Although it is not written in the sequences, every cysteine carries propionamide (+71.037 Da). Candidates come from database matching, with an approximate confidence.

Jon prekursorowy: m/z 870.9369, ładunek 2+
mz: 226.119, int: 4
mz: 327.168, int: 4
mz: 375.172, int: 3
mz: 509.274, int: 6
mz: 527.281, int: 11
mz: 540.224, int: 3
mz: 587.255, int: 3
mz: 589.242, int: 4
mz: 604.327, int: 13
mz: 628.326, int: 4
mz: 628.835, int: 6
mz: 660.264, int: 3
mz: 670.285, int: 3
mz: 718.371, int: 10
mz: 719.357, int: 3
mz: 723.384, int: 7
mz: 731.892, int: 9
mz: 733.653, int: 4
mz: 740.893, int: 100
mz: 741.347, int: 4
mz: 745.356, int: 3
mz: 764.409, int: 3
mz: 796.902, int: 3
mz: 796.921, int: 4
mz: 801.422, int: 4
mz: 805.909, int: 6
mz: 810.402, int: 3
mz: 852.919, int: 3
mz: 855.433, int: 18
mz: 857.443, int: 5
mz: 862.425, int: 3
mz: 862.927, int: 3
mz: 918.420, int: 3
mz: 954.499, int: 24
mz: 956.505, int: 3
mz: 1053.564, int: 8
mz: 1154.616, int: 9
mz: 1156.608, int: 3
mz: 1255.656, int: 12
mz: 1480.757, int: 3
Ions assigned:
PQ internal: 226.119
y10++: 527.281
b5: 587.255
y6: 604.327
y12++: 628.326
b6-H2O: 670.285
y7: 718.371
y14-H2O++: 731.892
y14++: 740.893
b14++: 741.347
y15-NH3++: 796.902
y8: 855.433
precursor-NH3++: 862.425
precursor-NH3++ iso1: 862.927
y9: 954.499
y10: 1053.564
y11: 1154.616
y12: 1255.656
y14: 1480.757
Peptide matches:
1. MEPQTTVVHNATDGIK: almost certain, 99%
Formula: C73H121N21O26S; Backbone bonds with an ion: 9 of 15; Protein: Calcium/calmodulin-dependent protein kinase type II subunit gamma (CAMK2G, Q13555); Protein's organism: Homo sapiens

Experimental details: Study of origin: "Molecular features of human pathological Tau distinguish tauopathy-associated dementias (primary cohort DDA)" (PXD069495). The analysed material came from Homo sapiens. The peptides come from proteins digested with trypsin. Instrument used: timsTOF Pro.